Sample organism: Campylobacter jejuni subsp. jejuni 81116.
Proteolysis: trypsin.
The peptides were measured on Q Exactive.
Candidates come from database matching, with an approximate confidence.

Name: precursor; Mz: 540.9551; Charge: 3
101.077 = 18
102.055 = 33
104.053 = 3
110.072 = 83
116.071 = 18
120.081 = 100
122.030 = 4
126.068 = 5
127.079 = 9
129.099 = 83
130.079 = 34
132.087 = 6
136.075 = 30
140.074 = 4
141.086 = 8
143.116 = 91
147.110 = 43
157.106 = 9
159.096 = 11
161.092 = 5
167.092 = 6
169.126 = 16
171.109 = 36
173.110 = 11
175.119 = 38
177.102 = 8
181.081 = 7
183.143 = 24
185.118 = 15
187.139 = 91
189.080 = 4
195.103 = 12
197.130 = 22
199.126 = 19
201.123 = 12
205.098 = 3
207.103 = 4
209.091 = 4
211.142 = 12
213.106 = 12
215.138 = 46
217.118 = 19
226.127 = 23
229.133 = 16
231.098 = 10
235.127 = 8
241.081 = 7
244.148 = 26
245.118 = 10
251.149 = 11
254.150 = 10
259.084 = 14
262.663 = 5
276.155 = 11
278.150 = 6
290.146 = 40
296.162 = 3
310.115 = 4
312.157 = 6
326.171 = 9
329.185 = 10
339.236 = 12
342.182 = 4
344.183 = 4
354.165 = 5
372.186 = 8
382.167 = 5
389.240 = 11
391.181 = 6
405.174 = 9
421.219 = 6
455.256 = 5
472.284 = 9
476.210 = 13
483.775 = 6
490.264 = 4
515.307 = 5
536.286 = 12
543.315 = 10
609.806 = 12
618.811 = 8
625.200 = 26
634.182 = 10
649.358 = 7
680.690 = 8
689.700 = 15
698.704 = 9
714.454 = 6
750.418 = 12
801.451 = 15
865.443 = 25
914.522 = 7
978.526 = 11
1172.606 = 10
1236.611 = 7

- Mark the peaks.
  a2	143.116
y1	147.110
immonium E	102.055
y7	865.443
y6	750.418
y4	536.286
y10-H2O++	609.806
y8	978.526
b3-H2O	254.150
y10-CH4SO	1172.606
y4-CH4SO	472.284
y10++	618.811
y10	1236.611
y8-CH4SO	914.522
immonium M	104.053

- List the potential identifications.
  * GLTIEEIDTLM[+15.9949]NKK [99%]

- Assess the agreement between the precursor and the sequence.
  Expected m/z 540.9553; deviation -0.3 ppm.

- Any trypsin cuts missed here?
  1, namely after K13.